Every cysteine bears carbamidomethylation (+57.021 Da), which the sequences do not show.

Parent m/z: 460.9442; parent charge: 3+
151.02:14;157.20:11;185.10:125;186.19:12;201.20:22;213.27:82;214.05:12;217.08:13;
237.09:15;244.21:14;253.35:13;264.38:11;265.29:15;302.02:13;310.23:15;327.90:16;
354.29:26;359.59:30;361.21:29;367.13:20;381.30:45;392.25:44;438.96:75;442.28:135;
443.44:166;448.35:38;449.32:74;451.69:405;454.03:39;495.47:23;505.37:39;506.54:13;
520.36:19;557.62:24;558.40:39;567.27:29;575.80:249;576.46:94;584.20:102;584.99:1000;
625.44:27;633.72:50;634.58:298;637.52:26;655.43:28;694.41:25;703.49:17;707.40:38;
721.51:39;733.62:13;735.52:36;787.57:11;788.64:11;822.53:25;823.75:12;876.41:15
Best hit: LVEK[Label:2H(4)]GETDLIQK[Label:2H(4)] [0.99]
Modifications: a SILAC label on K4 and a SILAC label on K12 | Molecular formula: C60H97[2H]8N15O21 | Calculated mass: 1379.8112 Da | Precursor mass error: -0.3 ppm | Cleavages seen: 6 of 11 | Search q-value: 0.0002 | Source protein: Leucine-rich PPR motif-containing protein, mitochondrial (LRPPRC, P42704)
Ion assignments: a2 185.10, b2 213.27, y6^2+ 361.21, b7^2+ 381.30, y3 392.25, b8^2+ 438.96, b9^2+ 495.47, y4 505.37, y4 isotope 506.54, y10-18^2+ 575.80, y10^2+ 584.99, y11-18^2+ 625.44, y11^2+ 634.58, y6 721.51

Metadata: Sample source (organism): Homo sapiens. The sample: strain: Flp-In T-REx 293; material: cells; time: 3 h induction. Digested with trypsin. The instrument in this experiment was LTQ Orbitrap Elite. Fragment m/z values are accurate only to about 0.5.